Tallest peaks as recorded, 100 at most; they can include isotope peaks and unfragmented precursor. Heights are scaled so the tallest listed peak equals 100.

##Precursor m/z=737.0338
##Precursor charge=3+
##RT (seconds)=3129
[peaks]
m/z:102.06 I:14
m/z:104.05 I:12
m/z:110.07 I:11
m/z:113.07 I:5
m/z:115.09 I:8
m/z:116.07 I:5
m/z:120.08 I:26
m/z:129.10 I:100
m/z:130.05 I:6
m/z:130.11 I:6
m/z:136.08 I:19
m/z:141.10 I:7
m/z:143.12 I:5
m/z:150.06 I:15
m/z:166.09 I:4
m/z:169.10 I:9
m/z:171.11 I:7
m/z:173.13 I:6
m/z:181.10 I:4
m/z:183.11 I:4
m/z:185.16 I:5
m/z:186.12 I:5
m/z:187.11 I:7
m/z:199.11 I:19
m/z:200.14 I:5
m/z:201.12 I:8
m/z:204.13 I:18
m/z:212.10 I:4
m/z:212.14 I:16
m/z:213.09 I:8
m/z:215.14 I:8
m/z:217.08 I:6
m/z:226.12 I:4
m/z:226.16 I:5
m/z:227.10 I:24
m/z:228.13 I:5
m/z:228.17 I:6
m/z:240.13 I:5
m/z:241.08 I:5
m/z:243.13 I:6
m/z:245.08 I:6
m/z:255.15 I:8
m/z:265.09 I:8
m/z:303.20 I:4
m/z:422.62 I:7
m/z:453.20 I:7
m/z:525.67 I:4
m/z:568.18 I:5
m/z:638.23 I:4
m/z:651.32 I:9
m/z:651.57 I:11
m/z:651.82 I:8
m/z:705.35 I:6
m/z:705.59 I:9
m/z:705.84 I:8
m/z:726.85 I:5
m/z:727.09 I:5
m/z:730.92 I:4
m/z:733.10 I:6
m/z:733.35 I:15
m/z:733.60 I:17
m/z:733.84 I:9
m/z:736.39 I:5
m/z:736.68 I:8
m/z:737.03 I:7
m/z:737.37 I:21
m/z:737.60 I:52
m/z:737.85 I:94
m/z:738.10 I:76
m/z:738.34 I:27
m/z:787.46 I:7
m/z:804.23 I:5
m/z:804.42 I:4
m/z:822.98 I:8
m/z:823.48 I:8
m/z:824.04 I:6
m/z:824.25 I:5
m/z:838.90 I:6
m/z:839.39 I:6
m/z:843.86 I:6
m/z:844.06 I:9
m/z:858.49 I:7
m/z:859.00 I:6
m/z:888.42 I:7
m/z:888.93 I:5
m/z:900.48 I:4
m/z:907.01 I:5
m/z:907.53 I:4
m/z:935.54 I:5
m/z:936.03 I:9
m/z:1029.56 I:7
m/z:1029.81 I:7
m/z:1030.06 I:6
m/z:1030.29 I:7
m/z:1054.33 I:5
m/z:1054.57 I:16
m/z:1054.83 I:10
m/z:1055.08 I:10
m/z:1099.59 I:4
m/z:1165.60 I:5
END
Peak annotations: 102.06 is immonium E, 104.05 is immonium M, 120.08 is b3-H2O++, 183.11 is b2-NH3+, 186.12 is y2-H2O+, 187.11 is y2-NH3+, 200.14 is b2+, 204.13 is y2+, 240.13 is b3-NH3+, 303.20 is y3+, 838.90 is b17++, 839.39 is b17++ isotope, 888.42 is b18++, 888.93 is b18++ isotope, 1165.60 is y11+
Plausible peptides: {"KAGDSDGDGKIGIDEFAVMVKG": "90%"}
PTMs: none | Elemental formula: C94H153N25O34S | Calculated monoisotopic mass: 2208.0732 Da | Precursor mass error: +2.9 ppm | Share of listed intensity explained: 12% | Cleavages seen: 6 of 21 | Order not fixed by the main ion series: K1-A2, G3-I11, G12-A17, K21-G22

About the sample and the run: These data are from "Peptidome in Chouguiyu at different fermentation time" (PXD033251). The specimen is from Siniperca chuatsi. Sample conditions: material: fermented fish (Chouguiyu); treatment: spontaneous fermentation; time: 8 days fermentation; extract: peptide extract (0.01 M HCl, ethanol deproteinised). Peptides analyzed as is, no protease digest. How were the spectra acquired? On Q Exactive HF, using HCD.